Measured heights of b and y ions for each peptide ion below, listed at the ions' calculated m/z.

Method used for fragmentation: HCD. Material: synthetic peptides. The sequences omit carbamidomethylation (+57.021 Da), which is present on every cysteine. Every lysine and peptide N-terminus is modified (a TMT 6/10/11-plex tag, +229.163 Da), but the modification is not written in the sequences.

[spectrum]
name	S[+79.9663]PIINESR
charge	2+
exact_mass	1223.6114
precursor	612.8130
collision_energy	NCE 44
Product m/z,I(rel),Ion
175.119,57.0,y1
262.151,100.0,y2
391.194,7.0,y3
397.169,32.0,b1
505.237,13.0,y4
607.305,10.0,b3
618.321,20.0,y5
720.389,2.0,b4
731.405,9.0,y6
828.457,41.0,y7
834.432,2.0,b5

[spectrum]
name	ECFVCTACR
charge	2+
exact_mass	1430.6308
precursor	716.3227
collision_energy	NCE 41
Product m/z,I(rel),Ion
175.119,94.0,y1
335.150,12.0,y2
359.213,48.0,b1
406.187,18.0,y3
507.234,16.0,y4
519.243,87.0,b2
666.312,100.0,b3
765.380,52.0,b4
913.402,14.0,y7
925.411,21.0,b5
1026.459,9.0,b6
1073.432,27.0,y8

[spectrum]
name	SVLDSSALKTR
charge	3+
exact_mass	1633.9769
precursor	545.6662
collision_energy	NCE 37
Product m/z,I(rel),Ion
175.119,34.0,y1
276.167,3.0,y2
317.202,10.0,b1
373.758,3.0,y4++
416.271,17.0,b2
496.309,100.0,y7++
529.355,15.0,b3
553.822,7.0,y8++
610.364,13.0,y9++
644.382,67.0,b4
659.898,15.0,y10++
680.416,13.0,b9++
730.940,22.0,b10++
731.414,26.0,b5
818.446,9.0,b6
889.483,12.0,b7
904.578,5.0,y6
991.610,9.0,y7
1002.567,5.0,b8
1106.637,8.0,y8
1219.721,8.0,y9

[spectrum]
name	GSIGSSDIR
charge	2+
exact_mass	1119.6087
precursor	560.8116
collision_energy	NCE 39
Product m/z,I(rel),Ion
175.119,15.0,y1
287.192,3.0,b1
288.203,100.0,y2
374.224,6.0,b2
487.308,4.0,b3
544.329,4.0,b4
631.361,3.0,b5
634.315,1.0,y6
718.393,2.0,b6
833.420,37.0,b7
834.432,12.0,y8
946.504,1.0,b8

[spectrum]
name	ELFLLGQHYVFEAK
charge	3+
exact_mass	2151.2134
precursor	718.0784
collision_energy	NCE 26
Product m/z,I(rel),Ion
359.213,3.0,b1
376.276,17.0,y1
447.313,31.0,y2
472.297,2.0,b2
561.811,31.0,y7++
576.355,38.0,y3
584.340,91.0,b8++
619.365,6.0,b3
654.351,7.0,y9++
665.871,100.0,b9++
710.893,3.0,y10++
715.406,95.0,b10++
723.424,94.0,y4
732.449,15.0,b4
788.940,23.0,b11++
822.492,79.0,y5
840.969,2.0,y12++
845.533,10.0,b5
853.461,21.0,b12++
888.980,7.0,b13++
897.511,2.0,y13++
902.555,7.0,b6
985.556,41.0,y6
1030.613,41.0,b7
1122.615,5.0,y7
1167.672,2.0,b8

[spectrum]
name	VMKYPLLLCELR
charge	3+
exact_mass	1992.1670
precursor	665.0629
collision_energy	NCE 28
Product m/z,I(rel),Ion
175.119,26.0,y1
288.203,100.0,y2
329.239,13.0,b1
409.272,15.0,b3++
490.804,67.0,b4++
595.872,28.0,b6++
652.414,31.0,b7++
690.360,8.0,y5
708.956,28.0,b8++
788.972,10.0,b9++
803.444,6.0,y6
832.975,16.0,y11++
853.493,69.0,b10++
910.035,7.0,b11++
980.600,4.0,b4
1013.581,11.0,y8

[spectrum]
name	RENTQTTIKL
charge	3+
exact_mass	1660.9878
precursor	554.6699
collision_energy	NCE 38
Product m/z,I(rel),Ion
132.102,8.0,y1
193.639,4.0,b1++
258.161,7.0,b2++
315.182,14.0,b3++
365.706,11.0,b4++
429.735,39.0,b5++
480.259,31.0,b6++
489.360,100.0,y2
515.314,10.0,b2
530.783,43.0,b7++
587.325,19.0,b8++
602.444,50.0,y3
703.492,45.0,y4
730.405,9.0,b4
804.539,36.0,y5
858.463,5.0,b5
932.598,4.0,y6
1060.558,6.0,b7
1173.642,7.0,b8

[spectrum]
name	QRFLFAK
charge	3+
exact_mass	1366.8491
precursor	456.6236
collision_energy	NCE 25
Product m/z,I(rel),Ion
120.081,100.0,F immonium
224.160,7.0,y2++
257.669,98.0,b2++
297.694,24.0,y3++
331.203,19.0,b3++
354.236,2.0,y4++
358.229,8.0,b1
376.276,61.0,y1
387.745,34.0,b4++
447.313,96.0,y2
461.279,19.0,b5++
496.798,14.0,b6++
514.330,2.0,b2
594.381,70.0,y3
707.465,16.0,y4
774.482,3.0,b4
854.534,18.0,y5
921.551,2.0,b5
992.588,2.0,b6

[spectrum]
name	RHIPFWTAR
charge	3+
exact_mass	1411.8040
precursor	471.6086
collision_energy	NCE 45
Product m/z,I(rel),Ion
175.119,100.0,y1
193.639,22.0,b1++
246.156,13.0,y2
262.169,24.0,b2++
318.711,10.0,b3++
347.204,18.0,y3
367.237,16.0,b4++
386.271,75.0,b1
440.771,11.0,b5++
523.330,16.0,b2
533.283,34.0,y4
533.811,2.0,b6++
680.352,35.0,y5
777.404,39.0,y6
880.535,4.0,b5
890.488,3.0,y7
1027.547,3.0,y8

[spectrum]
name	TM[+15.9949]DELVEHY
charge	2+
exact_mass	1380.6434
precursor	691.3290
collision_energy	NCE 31
Product m/z,I(rel),Ion
182.081,2.0,y1
319.140,77.8,y2
331.218,3.0,b1
448.183,20.2,y3
478.253,2.0,b2
547.251,6.1,y4
593.280,13.1,b3
600.792,22.2,b8++
660.335,3.0,y5
722.323,30.3,b4
789.378,5.1,y6
835.407,62.6,b5
904.405,1.0,y7
934.475,51.5,b6
1063.518,100.0,b7